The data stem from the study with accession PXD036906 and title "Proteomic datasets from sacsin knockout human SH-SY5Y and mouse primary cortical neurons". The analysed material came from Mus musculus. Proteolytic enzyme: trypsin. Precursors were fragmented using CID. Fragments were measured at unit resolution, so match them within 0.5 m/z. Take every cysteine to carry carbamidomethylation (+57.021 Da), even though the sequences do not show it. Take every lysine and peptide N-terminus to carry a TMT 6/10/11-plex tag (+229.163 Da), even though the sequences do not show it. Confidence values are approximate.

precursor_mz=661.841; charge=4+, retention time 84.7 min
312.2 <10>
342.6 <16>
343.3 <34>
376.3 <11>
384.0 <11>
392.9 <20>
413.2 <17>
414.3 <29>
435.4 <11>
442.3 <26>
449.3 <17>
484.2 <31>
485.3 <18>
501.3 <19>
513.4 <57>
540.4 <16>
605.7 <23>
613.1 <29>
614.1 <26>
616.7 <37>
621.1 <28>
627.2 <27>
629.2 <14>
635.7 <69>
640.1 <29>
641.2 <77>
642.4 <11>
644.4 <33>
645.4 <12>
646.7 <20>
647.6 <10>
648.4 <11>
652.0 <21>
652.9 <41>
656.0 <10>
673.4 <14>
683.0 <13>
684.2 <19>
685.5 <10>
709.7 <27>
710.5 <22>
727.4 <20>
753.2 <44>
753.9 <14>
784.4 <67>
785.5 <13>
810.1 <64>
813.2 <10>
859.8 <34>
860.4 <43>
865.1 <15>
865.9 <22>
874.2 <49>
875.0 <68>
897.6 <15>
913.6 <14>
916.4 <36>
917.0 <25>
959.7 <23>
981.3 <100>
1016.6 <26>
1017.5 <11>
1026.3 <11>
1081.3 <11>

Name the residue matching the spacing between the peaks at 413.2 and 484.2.
Peak-to-peak difference 71.0; matches alanine (A), residue mass 71.0.

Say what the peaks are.
y2 +HR: 312.2
y3 +T: 413.2
y4 +A: 484.2
y5 +E: 613.1
y6 +A: 684.2
y7 +E: 813.2
y11^2: 641.2
y13^2 +SH: 753.2
y14^2 +I: 810.1
y15^2 +E: 874.2
y17^2 +GI: 959.7
b1 +I: 343.3
b3 +TG: 501.3
b5 +PE: 727.4
b6 +G: 784.4
b7 +I: 897.6
b14^2: 860.4
b15^2 +L: 916.4
b16^2 +E: 981.3
b17^2 +A: 1016.6
b18^2 +E: 1081.3
b6 M+1: 785.5

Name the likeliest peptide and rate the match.
- ITGPEGIEISHPEELEAEATHR - 0.99

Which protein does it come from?
Dihydropyrimidinase-related protein 5 (Dpysl5, Q9EQF6), residues 210 to 231.

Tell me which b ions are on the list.
b1, b3, b5, b6, b7, b14, b15, b16, b17 and b18.